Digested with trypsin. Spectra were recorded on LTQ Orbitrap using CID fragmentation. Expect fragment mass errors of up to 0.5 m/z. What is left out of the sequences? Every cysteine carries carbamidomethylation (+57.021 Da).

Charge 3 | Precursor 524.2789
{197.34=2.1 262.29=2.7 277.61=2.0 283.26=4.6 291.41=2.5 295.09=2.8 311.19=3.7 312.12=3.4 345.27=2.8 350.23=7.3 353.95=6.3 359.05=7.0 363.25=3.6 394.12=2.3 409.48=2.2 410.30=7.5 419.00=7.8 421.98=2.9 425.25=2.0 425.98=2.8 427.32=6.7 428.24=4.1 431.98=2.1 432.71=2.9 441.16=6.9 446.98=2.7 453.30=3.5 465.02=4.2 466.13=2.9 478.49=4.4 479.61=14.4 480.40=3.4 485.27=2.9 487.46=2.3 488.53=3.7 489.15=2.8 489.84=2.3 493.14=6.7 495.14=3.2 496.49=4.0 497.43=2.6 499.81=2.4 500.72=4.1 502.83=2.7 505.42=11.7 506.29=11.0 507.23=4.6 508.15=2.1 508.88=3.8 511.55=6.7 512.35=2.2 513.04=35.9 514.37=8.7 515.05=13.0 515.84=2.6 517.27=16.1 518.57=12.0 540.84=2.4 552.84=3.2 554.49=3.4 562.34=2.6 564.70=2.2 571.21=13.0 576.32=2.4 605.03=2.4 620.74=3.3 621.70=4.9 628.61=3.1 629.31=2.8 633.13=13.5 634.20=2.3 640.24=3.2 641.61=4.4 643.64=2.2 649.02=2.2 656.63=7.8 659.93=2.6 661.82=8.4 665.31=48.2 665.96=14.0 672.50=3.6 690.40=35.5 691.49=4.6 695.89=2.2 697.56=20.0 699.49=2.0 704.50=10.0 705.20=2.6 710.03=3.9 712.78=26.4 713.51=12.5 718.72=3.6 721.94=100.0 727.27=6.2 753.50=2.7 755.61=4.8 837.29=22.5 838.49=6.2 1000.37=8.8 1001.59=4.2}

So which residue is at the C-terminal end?
Lysine, K.

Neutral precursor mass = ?
Multiplying (m/z − 1.00728) by 3 gives a neutral mass of 1569.815 Da.

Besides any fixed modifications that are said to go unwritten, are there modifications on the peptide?
Nope.

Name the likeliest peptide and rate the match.
KLSNKYFGGNVTDK
Confidence in the match: 0.99
Alternatives: none

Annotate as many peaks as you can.
- y13^2+, 721.94
- y12^2+, 665.31
- y7, 690.40
- b13^2+ or y13-H2O^2+, 712.78
- y8, 837.29
- y6, 633.13
- b5, 571.21
- precursor-H2O^3+, 518.57
- y9, 1000.37
- y8 iso1, 838.49
- y7 iso1, 691.49
- y6 iso1, 634.20

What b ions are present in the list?
b5.

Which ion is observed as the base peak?
At m/z 721.94 the ion is y13^2+, which denotes the last 13 residues (LSNKYFGGNVTDK), charge 2+.

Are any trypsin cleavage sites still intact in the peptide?
2, located after K1 and K5.

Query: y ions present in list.
y6, y7, y8, y9, y12 and y13.